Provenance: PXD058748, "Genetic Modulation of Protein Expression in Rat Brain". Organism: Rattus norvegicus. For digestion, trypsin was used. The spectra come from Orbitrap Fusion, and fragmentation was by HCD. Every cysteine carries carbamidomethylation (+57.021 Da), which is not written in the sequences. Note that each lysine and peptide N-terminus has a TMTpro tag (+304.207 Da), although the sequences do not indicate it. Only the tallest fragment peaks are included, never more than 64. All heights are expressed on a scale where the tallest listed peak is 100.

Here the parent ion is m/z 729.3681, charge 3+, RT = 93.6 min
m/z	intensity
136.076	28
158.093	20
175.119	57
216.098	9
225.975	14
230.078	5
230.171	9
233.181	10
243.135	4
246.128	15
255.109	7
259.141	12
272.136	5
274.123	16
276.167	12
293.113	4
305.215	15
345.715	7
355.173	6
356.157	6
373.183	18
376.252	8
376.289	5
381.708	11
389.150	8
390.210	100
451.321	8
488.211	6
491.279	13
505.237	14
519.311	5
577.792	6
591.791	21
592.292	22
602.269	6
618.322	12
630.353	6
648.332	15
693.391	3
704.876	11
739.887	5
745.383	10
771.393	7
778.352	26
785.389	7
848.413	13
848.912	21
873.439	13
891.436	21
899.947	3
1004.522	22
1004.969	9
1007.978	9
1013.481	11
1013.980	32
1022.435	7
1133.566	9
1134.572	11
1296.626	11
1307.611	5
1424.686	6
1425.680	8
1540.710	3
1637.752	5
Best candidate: ADRDQYELLCLDNTR
Match probability: 99%
Mods: only the fixed ones | Calculated monoisotopic mass: 2185.0758 Da | Precursor mass error: +3.0 ppm | Explained intensity: 76% | Backbone bonds with an ion: 13 of 14 | Precursor neutral mass: 2185.082 Da | Residues the ladder does not order: R3-D4
Fragment annotation: imm. Y = 136.08, y1-NH3 = 158.09, y1 = 175.12, int(NT) = 216.10, int(DN) = 230.08, int(EL) = 243.14, int(LC-CO) = 246.13, y2-NH3 = 259.14, int(DR) = 272.14, int(LC) = 274.12, y2 = 276.17, int(YE) = 293.11, cleaved tag = 305.22, y3-NH3 = 373.18, b1 = 376.25, b4^2+ = 381.71, int(CLD) = 389.15, y3 = 390.21, y4-NH3 = 488.21, b2 = 491.28, y4 = 505.24, b7^2+ = 591.79, b7^2+ isotope = 592.29, y5 = 618.32, b3-NH3 = 630.35, b8^2+ = 648.33, b9^2+ = 704.88, b4-NH3 = 745.38, y6 = 778.35, y13^2+ = 848.41, y13^2+ isotope = 848.91, b5-NH3 = 873.44, y7 = 891.44, y8 = 1004.52, y9 = 1133.57, y9 isotope = 1134.57, y10 = 1296.63, y11 = 1424.69, y11 isotope = 1425.68